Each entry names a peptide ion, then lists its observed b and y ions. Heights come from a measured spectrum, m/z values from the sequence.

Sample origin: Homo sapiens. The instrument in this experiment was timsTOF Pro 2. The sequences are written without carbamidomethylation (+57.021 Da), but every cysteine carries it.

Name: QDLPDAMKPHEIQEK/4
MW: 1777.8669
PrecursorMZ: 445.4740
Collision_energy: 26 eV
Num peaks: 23
244.093 86 b2
276.155 216 y2
357.177 233 b3
392.203 350 y6++
404.214 566 y3
440.730 261 y7++
450.218 360 b8++
454.230 168 b4
504.777 433 y8++
517.298 216 y4
569.257 72 b5
570.298 446 y9++
605.816 601 y10++
640.294 151 b6
646.341 982 y5
663.330 999 y11++
688.337 93 b12++
711.856 209 y12++
752.367 130 b13++
783.400 209 y6
880.452 384 y7
1008.547 196 y8
1139.588 189 y9

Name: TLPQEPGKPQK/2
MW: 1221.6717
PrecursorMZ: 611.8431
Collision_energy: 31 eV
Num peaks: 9
215.139 237 b2
372.224 97 y3
500.319 203 y4
569.293 250 b5
654.393 770 y6
783.436 444 y7
851.462 47 b8
911.495 237 y8
1008.547 999 y9

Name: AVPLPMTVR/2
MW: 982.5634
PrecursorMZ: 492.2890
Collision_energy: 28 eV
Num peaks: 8
268.166 93 b3
274.187 76 y2
375.235 70 y3
381.250 46 b4
506.276 170 y4
603.328 999 y5
716.412 168 y6
813.465 444 y7

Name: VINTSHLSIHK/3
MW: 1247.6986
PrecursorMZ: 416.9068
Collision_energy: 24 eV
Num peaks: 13
284.172 299 y2
367.719 326 y6++
397.256 185 y3
411.235 321 y7++
461.759 357 y8++
484.288 357 y4
518.780 999 y9++
575.322 638 y10++
597.372 211 y5
652.341 44 b6
734.431 427 y6
821.463 462 y7
922.510 370 y8

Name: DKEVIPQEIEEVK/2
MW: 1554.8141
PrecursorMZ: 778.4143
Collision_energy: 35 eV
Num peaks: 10
246.181 640 y2
373.172 429 b3
472.240 359 b4
585.324 468 b5
617.350 234 y5
810.436 398 b7
939.478 219 b8
971.504 999 y8
1084.589 367 y9
1409.716 234 b12

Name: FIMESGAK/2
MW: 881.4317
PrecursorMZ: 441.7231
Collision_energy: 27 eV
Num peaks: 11
218.150 7 y2
261.160 27 b2
275.171 34 y3
362.203 137 y4
392.200 5 b3
491.246 153 y5
521.243 9 b4
622.286 999 y6
665.296 6 b6
735.371 227 y7
736.333 9 b7

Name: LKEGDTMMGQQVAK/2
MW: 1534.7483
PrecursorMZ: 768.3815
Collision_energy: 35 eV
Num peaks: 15
242.186 736 b2
371.229 868 b3
445.277 670 y4
543.277 434 b5
630.357 999 y6
644.325 670 b6
761.397 460 y7
775.365 592 b7
892.438 697 y8
906.406 907 b8
993.486 131 y9
1108.513 486 y10
1165.534 683 y11
1219.545 592 b11
1294.577 855 y12

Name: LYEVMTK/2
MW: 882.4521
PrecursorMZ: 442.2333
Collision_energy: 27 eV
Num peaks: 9
248.160 158 y2
277.155 98 b2
379.201 214 y3
406.197 83 b3
478.269 154 y4
607.312 999 y5
636.306 90 b5
737.354 20 b6
770.375 461 y6